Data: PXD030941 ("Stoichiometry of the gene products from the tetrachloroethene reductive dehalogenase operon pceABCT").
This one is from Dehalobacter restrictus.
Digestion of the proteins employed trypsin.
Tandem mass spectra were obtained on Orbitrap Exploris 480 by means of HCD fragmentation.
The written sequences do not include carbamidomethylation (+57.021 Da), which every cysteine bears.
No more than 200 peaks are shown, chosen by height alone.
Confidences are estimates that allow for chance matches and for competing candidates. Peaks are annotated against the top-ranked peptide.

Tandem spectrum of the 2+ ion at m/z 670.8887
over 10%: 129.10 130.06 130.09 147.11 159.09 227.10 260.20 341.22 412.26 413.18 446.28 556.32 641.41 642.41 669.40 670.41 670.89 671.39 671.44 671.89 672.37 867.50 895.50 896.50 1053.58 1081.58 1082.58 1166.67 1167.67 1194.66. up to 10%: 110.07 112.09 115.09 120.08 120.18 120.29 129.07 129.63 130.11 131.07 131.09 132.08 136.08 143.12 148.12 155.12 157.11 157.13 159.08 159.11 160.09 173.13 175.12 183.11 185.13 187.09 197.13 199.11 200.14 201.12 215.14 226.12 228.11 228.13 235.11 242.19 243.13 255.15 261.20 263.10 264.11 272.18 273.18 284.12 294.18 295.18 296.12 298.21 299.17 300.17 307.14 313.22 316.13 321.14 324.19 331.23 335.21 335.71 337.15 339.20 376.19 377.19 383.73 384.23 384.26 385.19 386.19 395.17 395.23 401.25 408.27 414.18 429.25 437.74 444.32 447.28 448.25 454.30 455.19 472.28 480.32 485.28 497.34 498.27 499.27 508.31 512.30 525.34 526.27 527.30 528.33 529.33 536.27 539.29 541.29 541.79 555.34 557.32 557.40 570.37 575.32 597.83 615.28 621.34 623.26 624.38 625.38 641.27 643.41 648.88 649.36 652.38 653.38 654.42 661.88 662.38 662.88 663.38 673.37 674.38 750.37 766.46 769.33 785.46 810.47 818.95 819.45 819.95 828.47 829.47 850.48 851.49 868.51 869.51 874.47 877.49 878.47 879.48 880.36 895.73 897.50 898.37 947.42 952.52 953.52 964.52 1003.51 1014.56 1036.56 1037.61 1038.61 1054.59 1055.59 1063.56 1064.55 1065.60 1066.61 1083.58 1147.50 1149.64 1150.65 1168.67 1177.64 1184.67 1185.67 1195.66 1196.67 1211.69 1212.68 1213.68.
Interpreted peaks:
mz,ion
112.09,immonium R-NH3
129.10,y1-H2O
130.09,y1-NH3
131.09,y1-NH3 isotope
147.11,y1
148.12,y1 isotope
157.13,internal AI-CO
159.08,internal GT
159.09,immonium W
160.09,immonium W isotope
185.13,internal AI
199.11,internal PE-CO
227.10,internal PE
228.11,internal PE isotope
228.13,internal GIG
242.19,y2-H2O
260.20,y2
261.20,y2 isotope
272.18,internal WI-CO
273.18,internal WI-CO isotope
300.17,internal WI
316.13,internal EW
335.21,b7²⁺
335.71,b7²⁺ isotope
383.73,b8²⁺
384.23,b8²⁺ isotope
395.17,internal PEW-H2O
413.18,internal PEW
414.18,internal PEW isotope
429.25,y3-NH3
446.28,y3
447.28,y3 isotope
448.25,b9²⁺
485.28,b5
526.27,internal IPEW
528.33,a6
529.33,a6 isotope
539.29,b6-NH3
541.29,b10²⁺
541.79,b10²⁺ isotope
556.32,b6
557.32,b6 isotope
575.32,y4
597.83,b11²⁺
652.38,b7-NH3
653.38,b7-NH3 isotope
661.88,parent-H2O²⁺
662.38,parent-NH3²⁺
662.88,parent-NH3²⁺ isotope
663.38,parent-NH3²⁺ 2nd isotope
670.89,parent²⁺
671.39,parent²⁺ isotope
671.89,parent²⁺ 2nd isotope
766.46,b8
785.46,y6
867.50,a9
868.51,a9 isotope
869.51,a9 2nd isotope
877.49,b9-H2O
878.47,b9-NH3
879.48,b9-NH3 isotope
895.50,b9
896.50,b9 isotope
897.50,b9 2nd isotope
1014.56,y9
1053.58,a10
1054.59,a10 isotope
1055.59,a10 2nd isotope
1063.56,b10-H2O
1064.55,b10-NH3
1081.58,b10
1082.58,b10 isotope
1083.58,b10 2nd isotope
1166.67,a11
1167.67,a11 isotope
1168.67,a11 2nd isotope
1177.64,b11-NH3
1184.67,y11
1185.67,y11 isotope
1194.66,b11
1195.66,b11 isotope
1196.67,b11 2nd isotope
Rank 1: RGIGTAIPEWIK - 0.99
Modifications: none
Formula: C62H101N17O16
Precursor mass error: +1.2 ppm
Share of listed intensity explained: 67%
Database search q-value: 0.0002
Protein: Pyruvate:ferredoxin oxidoreductase (nifJ, A0A857DFJ8)
Protein positions: 677-688
Taxon: Dehalobacter restrictus
Neutral mass: 1339.763 Da
Residues the ladder does not order: G2-I3, G4-T5